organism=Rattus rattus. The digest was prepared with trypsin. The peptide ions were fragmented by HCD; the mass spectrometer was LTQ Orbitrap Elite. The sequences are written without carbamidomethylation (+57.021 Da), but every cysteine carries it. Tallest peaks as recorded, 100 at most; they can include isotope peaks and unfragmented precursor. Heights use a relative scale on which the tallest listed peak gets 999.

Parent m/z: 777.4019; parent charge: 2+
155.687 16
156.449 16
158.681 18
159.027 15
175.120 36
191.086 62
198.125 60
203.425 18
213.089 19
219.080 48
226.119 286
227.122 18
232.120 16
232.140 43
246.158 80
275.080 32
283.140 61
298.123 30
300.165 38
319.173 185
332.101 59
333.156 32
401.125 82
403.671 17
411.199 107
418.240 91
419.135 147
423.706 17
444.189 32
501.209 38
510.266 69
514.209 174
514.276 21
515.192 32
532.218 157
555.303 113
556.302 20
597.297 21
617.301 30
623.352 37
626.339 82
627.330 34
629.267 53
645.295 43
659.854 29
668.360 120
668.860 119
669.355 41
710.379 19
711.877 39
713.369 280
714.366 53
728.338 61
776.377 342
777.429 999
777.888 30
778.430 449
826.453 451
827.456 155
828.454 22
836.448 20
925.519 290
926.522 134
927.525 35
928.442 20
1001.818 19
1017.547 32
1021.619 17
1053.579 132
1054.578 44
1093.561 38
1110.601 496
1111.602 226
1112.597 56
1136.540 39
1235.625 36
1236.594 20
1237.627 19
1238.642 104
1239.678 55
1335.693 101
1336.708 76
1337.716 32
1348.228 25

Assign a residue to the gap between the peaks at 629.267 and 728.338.
With a residue mass of 99.068, valine (V) matches the gap of 99.071.

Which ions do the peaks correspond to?
ion	m/z
y1	175.120
y2	232.140
y3	319.173
y4	418.240
y5	555.303
y6	626.339
y7	713.369
y8	826.453
y9	925.519
y10	1053.579
y11	1110.601
y12	1238.642
y13	1335.693
y13^2+	668.360
y14^2+	711.877
b2	219.080
b4	444.189
b5	501.209
b6	629.267
b7	728.338
b9	928.442
b11	1136.540
b12	1235.625
y11-NH3	1093.561
y13-NH3^2+	659.854
b3-H2O	298.123
a2	191.086
internal PQ-CO	198.125
internal PQ	226.119
internal PQG	283.140
internal PQGQ	411.199
internal PQGQV	510.266
internal PQGQVL	623.352
internal PQ 13C	227.122
y5 13C	556.302
y13^2+ 13C	668.860
y13^2+ 13C2	669.355
y8 13C	827.456
y8 13C2	828.454
y9 13C	926.522
y9 13C2	927.525
y10 13C	1054.578
y11 13C	1111.602
y11 13C2	1112.597

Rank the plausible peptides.
1. MSPQGQVLSAHVSGR (confidence 99%)

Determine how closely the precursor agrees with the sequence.
theoretical_mz=777.3963; error=+7.2 ppm.

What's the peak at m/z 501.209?
m/z 501.209 represents b5, namely the first 5 residues (MSPQG), charge 1+.